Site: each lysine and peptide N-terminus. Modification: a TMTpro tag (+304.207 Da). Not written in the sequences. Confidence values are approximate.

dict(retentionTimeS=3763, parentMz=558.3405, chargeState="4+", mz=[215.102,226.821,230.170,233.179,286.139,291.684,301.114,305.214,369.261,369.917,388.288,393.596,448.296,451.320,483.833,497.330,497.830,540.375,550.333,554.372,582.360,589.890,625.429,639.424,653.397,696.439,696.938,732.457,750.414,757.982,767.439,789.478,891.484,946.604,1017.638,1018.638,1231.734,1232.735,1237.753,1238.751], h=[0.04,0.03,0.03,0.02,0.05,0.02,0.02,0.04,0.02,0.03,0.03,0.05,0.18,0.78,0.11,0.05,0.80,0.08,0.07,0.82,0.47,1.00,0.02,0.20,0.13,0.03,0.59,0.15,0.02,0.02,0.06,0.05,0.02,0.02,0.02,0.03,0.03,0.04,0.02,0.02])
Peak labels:
451.320	y1
582.360	y2
291.684	y2(2+)
653.397	y3
767.439	y4
369.261	b1(2+)
448.296	b3(2+)
497.830	b4(2+)
554.372	b5(2+)
589.890	b6(2+)
639.424	b7(2+)
696.938	b8(2+)
732.457	b9(2+)
789.478	b10(2+)
750.414	y4-NH3
215.102	internal VD
286.139	internal AVD
301.114	internal DAN
305.214	whole tag
Sequences that fit: {"KGTVIAVDANAMK": "very strong"}
Modifications: only the fixed ones | Precursor error: -0.3 ppm | Share of listed intensity explained: 88% | Cleavages seen: 11 of 12 | Protein match: Large ribosomal subunit protein uL24 (rplX, Q6MPB7) | Position in protein: 22-34 | Protein's organism: Bdellovibrio bacteriovorus | Measured neutral mass: 2229.333 Da | Order taken from the database: G2-T3

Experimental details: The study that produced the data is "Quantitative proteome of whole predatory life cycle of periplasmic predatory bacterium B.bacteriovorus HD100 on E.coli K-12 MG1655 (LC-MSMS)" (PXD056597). Origin (species): Bdellovibrio bacteriovorus HD100. Digestion enzyme: trypsin. Recorded on Orbitrap Fusion Lumos.